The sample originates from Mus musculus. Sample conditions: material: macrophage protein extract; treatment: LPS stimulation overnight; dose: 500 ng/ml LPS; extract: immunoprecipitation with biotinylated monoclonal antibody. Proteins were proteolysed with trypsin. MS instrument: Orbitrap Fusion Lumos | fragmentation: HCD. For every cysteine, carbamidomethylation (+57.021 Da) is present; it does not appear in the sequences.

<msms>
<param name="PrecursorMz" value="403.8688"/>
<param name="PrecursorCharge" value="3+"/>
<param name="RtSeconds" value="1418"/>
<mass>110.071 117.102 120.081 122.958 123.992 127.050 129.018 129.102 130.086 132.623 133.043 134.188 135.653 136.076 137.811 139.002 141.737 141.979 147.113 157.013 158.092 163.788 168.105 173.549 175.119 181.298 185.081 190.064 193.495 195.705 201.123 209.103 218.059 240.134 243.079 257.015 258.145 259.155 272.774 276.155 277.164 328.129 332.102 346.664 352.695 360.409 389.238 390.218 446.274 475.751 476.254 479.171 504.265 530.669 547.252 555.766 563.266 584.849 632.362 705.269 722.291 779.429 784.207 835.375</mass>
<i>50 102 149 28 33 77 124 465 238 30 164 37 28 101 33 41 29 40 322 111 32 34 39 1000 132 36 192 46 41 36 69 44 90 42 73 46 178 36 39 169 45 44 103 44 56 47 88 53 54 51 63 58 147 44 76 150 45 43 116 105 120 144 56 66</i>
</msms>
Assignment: VCGNFKDIEK
Assignment confidence: 0.99
Theoretical neutral mass: 1208.5860 Da
Share of listed intensity explained: 42%
Bonds covered: 8 of 9
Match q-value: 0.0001
Source protein: E3 ubiquitin-protein ligase DTX3L (Dtx3l, Q3UIR3)
Residues: 187-196
Taxon: Mus musculus
Precursor neutral mass: 1208.585 Da
What each peak is: 129.10 y1-H2O, 147.11 y1, 130.09 y1-NH3, 258.15 y2-H2O, 276.16 y2, 133.04 imm C(cam), 555.77 y9++, 120.08 imm F, 504.27 y4, 779.43 y6, 632.36 y5, 332.10 int(CGN), 389.24 y3, 547.25 y9-NH3++, 479.17 int(CGNF), 390.22 y6++, 475.75 y8++